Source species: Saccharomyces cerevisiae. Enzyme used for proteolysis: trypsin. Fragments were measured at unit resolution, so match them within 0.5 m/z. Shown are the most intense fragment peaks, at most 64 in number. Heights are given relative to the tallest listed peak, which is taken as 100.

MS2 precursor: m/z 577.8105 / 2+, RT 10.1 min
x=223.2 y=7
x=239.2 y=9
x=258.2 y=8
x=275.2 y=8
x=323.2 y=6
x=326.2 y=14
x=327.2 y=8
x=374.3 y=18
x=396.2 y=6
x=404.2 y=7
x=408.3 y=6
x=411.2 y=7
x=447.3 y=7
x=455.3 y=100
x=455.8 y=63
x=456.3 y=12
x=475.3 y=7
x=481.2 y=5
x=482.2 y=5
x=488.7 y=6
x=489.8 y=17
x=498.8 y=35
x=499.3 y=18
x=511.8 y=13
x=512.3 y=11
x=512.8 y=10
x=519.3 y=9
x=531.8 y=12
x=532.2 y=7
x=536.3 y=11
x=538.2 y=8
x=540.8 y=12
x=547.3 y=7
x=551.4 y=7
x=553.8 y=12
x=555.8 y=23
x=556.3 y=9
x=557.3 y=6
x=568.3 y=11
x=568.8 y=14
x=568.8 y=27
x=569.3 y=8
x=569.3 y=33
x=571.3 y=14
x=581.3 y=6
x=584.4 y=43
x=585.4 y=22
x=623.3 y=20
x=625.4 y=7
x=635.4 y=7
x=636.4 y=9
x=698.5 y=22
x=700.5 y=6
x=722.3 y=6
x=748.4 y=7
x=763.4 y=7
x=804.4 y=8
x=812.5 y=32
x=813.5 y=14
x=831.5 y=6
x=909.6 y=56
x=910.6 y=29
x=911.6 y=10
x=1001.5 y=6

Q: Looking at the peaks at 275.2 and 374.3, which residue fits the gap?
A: Gap of 99.1 observed, consistent with residue mass 99.1 for valine (V).

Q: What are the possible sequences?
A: TGSPNNPLVQK, probability 99%

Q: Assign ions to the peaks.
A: 275.2 (y2), 374.3 (y3), 584.4 (y5), 698.5 (y6), 812.5 (y7), 909.6 (y8), 455.3 (y8++), 498.8 (y9++), 571.3 (b6), 258.2 (y2-NH3), 489.8 (y9-H2O++), 326.2 (b4-NH3), 763.4 (b8-H2O), 568.8 (p-H2O++), 813.5 (y7 isotope), 910.6 (y8 isotope)

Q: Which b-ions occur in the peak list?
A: b6.

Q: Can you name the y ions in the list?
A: y2, y3, y5, y6, y7, y8 and y9.

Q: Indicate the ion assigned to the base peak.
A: At m/z 455.3 the ion is y8++, which denotes the last 8 residues (PNNPLVQK), charge 2+.

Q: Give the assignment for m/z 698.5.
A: The annotation at m/z 698.5 is y6, which stands for the last 6 residues (NPLVQK), charge 1+.